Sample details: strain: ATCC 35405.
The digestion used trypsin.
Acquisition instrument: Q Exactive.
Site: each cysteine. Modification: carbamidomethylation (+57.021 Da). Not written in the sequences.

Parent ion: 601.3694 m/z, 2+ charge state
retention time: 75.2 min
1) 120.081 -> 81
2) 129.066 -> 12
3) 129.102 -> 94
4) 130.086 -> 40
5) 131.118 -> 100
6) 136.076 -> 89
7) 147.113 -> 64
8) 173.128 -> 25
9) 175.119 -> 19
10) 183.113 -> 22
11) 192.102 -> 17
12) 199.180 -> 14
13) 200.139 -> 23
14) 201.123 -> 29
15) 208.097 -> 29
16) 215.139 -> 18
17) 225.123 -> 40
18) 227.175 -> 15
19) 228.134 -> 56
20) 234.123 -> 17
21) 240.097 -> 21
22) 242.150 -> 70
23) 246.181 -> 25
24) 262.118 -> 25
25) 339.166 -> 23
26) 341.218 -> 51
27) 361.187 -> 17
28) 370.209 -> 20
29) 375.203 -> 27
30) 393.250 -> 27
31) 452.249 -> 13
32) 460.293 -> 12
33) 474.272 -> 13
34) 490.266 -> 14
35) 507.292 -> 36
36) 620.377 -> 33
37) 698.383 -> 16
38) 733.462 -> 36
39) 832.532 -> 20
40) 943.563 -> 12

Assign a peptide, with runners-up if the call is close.
LQQVLLNFVK (high)

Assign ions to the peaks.
129.102 y1-H2O, 120.081 imm. F, 242.150 b2, 147.113 y1, 228.134 QV internal, 341.218 QVL internal, 130.086 y1-NH3, 225.123 b2-NH3, 507.292 y4, 733.462 y6, 620.377 y5, 375.203 LNF internal, 393.250 y3, 246.181 y2, 262.118 NF internal, 200.139 QV-CO internal, 370.209 b3, 832.532 y7, 361.187 NFV internal, 234.123 NF-CO internal, 227.175 LL internal, 490.266 y4-NH3, 199.180 LL-CO internal, 452.249 b4-NH3, 474.272 LNFV internal, 943.563 y8-NH3

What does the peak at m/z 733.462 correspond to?
For m/z 733.462, the assignment is y6: the last 6 residues (LLNFVK), charge 1+.

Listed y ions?
y1, y2, y3, y4, y5, y6 and y7.

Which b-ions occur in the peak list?
b2 and b3.